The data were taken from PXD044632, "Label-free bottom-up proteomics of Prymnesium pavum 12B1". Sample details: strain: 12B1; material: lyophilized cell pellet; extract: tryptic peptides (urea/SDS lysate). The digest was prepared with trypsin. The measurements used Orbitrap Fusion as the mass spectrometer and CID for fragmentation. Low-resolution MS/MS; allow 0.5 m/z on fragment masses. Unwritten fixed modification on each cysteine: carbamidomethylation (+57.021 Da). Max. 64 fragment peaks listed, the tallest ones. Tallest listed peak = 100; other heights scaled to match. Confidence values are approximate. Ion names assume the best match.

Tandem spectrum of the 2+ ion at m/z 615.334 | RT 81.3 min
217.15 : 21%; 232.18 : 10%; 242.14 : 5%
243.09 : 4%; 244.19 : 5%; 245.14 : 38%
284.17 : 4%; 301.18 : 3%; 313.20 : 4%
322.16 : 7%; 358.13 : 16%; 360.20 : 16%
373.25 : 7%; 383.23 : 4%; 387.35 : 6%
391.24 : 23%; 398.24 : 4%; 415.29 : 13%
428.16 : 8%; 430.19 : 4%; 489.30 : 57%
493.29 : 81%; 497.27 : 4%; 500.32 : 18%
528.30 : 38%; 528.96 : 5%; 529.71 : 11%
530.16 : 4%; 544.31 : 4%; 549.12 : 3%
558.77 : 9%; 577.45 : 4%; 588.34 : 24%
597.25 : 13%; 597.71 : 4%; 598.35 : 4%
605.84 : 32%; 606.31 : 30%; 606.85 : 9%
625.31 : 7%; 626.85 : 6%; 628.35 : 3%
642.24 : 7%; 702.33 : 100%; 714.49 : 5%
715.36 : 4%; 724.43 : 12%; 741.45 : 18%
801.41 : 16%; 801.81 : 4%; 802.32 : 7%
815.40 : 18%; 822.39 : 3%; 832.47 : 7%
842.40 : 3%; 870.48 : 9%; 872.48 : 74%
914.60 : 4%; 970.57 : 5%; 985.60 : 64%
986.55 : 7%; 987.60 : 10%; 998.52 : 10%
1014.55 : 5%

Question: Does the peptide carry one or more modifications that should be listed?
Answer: None.

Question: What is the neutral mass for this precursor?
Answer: In daltons, 1228.653, from (m/z − 1.00728) × 2.

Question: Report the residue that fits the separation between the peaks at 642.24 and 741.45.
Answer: The spacing of 99.21 matches valine (V), whose residue mass is 99.07.

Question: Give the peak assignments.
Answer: 232.18: y2, 360.20: y3, 489.30: y4, 588.34: y5, 702.33: y6, 815.40: y7, 872.48: y8, 985.60: y9, 493.29: y9++, 558.77: y10++, 245.14: b2, 358.13: b3, 415.29: b4, 528.30: b5, 642.24: b6, 741.45: b7, 870.48: b8, 998.52: b9, 625.31: b6-NH3, 724.43: b7-NH3, 217.15: a2, 387.35: a4, 500.32: a5, 970.57: a9, 605.84: p-H2O++, 986.55: y9 isotope

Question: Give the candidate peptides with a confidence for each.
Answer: {"LMLGINVEQGR": "99%"}